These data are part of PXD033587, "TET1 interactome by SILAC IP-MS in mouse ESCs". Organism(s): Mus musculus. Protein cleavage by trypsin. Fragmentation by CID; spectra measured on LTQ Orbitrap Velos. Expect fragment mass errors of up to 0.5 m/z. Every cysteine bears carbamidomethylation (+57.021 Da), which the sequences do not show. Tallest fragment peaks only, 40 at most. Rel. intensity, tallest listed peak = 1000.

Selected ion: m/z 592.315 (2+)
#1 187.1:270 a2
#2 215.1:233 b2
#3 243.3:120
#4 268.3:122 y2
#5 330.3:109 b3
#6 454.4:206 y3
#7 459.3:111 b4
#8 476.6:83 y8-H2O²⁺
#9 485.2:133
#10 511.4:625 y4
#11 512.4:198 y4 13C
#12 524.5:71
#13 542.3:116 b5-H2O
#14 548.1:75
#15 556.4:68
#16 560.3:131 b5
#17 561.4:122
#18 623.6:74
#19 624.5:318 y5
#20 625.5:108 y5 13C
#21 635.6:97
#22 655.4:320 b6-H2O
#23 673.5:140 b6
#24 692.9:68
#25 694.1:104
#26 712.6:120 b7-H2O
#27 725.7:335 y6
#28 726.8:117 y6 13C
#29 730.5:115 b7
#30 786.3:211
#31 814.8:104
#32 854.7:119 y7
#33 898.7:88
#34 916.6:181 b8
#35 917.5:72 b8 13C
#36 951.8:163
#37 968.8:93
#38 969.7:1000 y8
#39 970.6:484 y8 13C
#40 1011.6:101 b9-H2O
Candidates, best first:
1. DVDETIGWIK(+8)	confident
Molecular formula: C47[13C]6H82N10[15N]2O18 | Calculated monoisotopic mass: 1182.6012 Da | Matched intensity: 78% | Bond coverage: 7 of 9 | Protein match: Spectrin alpha chain, non-erythrocytic 1 (Sptan1, P16546) | Protein's organism: Mus musculus | Precursor neutral mass: 1182.615 Da | Order taken from the database: D1-V2, I9-K10